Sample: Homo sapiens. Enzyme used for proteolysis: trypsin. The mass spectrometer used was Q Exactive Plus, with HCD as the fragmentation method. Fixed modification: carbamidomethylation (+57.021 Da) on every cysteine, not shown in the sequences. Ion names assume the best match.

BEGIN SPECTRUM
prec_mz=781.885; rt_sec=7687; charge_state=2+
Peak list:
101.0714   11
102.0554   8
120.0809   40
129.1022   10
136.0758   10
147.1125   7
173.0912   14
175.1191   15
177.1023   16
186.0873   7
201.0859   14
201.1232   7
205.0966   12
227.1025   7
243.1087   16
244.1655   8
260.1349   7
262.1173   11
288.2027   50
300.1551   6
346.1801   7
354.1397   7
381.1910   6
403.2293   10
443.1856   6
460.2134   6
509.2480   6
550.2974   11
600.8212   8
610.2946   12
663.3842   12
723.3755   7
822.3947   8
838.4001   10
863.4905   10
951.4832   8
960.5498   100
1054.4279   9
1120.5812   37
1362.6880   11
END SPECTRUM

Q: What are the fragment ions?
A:
- 175.1191: y1 +R
- 288.2027: y2 +L
- 403.2293: y3 +D
- 550.2974: y4 +F
- 663.3842: y5 +L
- 863.4905: y7 +SL
- 960.5498: y8 +P
- 1120.5812: y9 +C
- 1362.6880: y12 +GGQ
- 201.0859: b2 +AE
- 443.1856: b5 +GGQ
- 173.0912: a2
- 186.0873: int. GQ
- 201.1232: int. SL
- 243.1087: int. GGQ
- 101.0714: imm. Q
- 102.0554: imm. E
- 120.0809: imm. F

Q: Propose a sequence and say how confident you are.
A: AEGGQCPSLLFDLR
Confidence in the match: firm

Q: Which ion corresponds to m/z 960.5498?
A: That peak, m/z 960.5498, is y8: the last 8 residues (PSLLFDLR), charge 1+.

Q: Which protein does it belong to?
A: Integrin alpha-IIb (ITGA2B, P08514), residues 91 to 104.